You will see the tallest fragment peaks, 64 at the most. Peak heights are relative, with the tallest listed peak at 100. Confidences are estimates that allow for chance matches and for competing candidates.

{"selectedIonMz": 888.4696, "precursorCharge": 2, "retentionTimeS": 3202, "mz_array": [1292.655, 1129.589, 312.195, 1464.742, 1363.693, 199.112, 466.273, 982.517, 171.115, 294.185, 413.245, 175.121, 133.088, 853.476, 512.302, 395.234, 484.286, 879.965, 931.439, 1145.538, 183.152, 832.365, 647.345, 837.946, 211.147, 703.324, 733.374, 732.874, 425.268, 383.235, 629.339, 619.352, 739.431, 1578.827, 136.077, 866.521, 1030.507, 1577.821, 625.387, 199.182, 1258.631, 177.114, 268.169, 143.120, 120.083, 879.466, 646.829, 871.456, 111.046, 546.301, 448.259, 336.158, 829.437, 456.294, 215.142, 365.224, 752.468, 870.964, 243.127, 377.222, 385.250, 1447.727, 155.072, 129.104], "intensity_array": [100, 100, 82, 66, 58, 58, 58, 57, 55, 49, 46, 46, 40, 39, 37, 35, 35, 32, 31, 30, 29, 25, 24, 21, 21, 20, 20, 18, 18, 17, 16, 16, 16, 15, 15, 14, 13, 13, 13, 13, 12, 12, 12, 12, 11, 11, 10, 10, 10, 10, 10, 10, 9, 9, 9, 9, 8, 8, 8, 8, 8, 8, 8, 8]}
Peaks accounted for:
175.121 → y1 +R
425.268 → y3 +LH
512.302 → y4 +S
625.387 → y5 +L
739.431 → y6 +N
853.476 → y7 +N
982.517 → y8 +E
1129.589 → y9 +F
1292.655 → y10 +Y
646.829 → y10^2
1363.693 → y11 +A
732.874 → y12^2 +T
1577.821 → y13 +I
837.946 → y14^2 +P
199.112 → b2 +TP
312.195 → b3 +I
413.245 → b4 +T
484.286 → b5 +A
647.345 → b6 +Y
1464.742 → b13
829.437 → y14-NH3^2
294.185 → b3-H2O
395.234 → b4-H2O
466.273 → b5-H2O
629.339 → b6-H2O
1447.727 → b13-NH3
171.115 → a2
385.250 → a4
619.352 → a6
879.466 → prec-H2O^2
879.965 → prec-NH3^2
183.152 → internal PI-CO
211.147 → internal PI
215.142 → internal IT
336.158 → internal TAY
383.235 → internal PITA
546.301 → internal PITAY
120.083 → imm(F)
136.077 → imm(Y)
733.374 → y12^2 13C
1578.827 → y13 13C
First choice: TPITAYFENNLSLHR
Probability: 0.99
Modified residues: none
Molecular formula: C80H122N22O24
Calculated monoisotopic mass: 1774.9002 Da
Mass error: +13.7 ppm
Share of listed intensity explained: 80%
Backbone bonds with an ion: 14 of 14
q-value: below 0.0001
Source protein: GTP-binding protein YqeH, required for biogenesis of 30S ribosome subunit (yqeH, A0A9Q3XTC7)
Residues: 292-306
Measured neutral mass: 1774.925 Da
Residues the ladder does not order: none

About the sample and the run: Recorded for this sample: material: bacterial cells; medium: meat simulation medium; time: exponential growth phase. The protein sample was treated with trypsin for digestion. Instrument: Q Exactive HF-X (fragmentation by HCD).